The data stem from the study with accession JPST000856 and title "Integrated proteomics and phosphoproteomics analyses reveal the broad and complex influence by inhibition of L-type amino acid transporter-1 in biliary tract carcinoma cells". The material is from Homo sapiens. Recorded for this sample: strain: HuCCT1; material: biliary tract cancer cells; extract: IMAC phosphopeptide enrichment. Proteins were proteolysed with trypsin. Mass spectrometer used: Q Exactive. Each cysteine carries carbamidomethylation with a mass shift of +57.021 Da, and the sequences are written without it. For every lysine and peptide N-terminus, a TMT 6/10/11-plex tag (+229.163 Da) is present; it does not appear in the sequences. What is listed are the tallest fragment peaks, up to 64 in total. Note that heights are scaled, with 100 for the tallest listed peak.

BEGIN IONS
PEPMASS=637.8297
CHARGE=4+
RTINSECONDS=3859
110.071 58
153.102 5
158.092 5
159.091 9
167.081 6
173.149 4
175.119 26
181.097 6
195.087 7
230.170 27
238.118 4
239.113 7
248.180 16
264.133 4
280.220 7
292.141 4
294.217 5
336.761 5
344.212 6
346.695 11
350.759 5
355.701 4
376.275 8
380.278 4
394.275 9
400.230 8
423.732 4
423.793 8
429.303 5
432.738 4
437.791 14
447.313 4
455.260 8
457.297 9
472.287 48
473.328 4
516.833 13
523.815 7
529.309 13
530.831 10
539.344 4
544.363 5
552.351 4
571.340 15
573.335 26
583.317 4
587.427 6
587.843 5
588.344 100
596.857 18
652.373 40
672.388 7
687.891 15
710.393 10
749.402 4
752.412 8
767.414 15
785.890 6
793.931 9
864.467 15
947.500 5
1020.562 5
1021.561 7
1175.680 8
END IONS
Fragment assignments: 110.071: imm(H) | 158.092: y(1)-NH3 | 159.091: imm(W) | 175.119: y(1) | 195.087: internal GH | 230.170: cleaved tag | 239.113: internal HT | 292.141: internal PGH | 294.217: b(1)++ | 346.695: y(6)-H2O++ | 350.759: b(2)++ | 355.701: y(6)++ | 394.275: b(3)++ | 423.732: y(8)-H2O++ | 432.738: y(8)++ | 437.791: b(4)++ | 455.260: y(4)-NH3 | 472.287: y(4) | 530.831: b(5)++ | 573.335: y(5) | 587.427: b(1) | 588.344: b(6)++ | 652.373: b(7)++ | 687.891: b(8)++ | 710.393: y(6) | 749.402: y(7)-H2O | 752.412: b(9)++ | 767.414: y(7) | 793.931: b(10)-H3PO4++ | 864.467: y(8) | 947.500: y(9)-H3PO4 | 1175.680: b(6)
Best candidate: KLSSWDQAET(+79.97)PGHTPSLR
ID confidence: 0.99
Could also be: none close
Molecular formula: C103[13C]8H177N28[15N]2O36P; Explained intensity: 70%; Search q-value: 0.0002; Protein match: Splicing factor 3B subunit 1 (SF3B1, O75533); Location: 214-231; Organism: Homo sapiens; Observed mass: 2547.290 Da